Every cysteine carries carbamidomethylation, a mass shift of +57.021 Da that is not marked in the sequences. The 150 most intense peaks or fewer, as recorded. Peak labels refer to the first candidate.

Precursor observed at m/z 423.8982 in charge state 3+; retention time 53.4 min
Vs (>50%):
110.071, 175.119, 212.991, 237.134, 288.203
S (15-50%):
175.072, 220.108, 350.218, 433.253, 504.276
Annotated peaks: 110.071 -> imm(H), 175.119 -> y1, 237.134 -> b2, 288.203 -> y2, 350.218 -> b3, 433.253 -> b4-H2O, 504.276 -> y4
Possible sequences: {"VHLTLSDSEIR": "very strong"}
PTMs: none; Monoisotopic mass: 1268.6725 Da; Cleavages seen: 5 of 10; Measured neutral mass: 1268.673 Da; Order not fixed by the main ion series: V1-H2, T4-D7, S8-E9

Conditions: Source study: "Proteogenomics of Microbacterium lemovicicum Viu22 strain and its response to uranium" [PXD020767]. Source species: Microbacterium sp. LEw-1055. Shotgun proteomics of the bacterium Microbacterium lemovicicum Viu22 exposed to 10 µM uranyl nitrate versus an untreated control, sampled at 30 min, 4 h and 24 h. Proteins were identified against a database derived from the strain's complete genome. Recorded for this sample: strain: Viu22. The protein sample was treated with trypsin for digestion. Recorded on Q Exactive HF.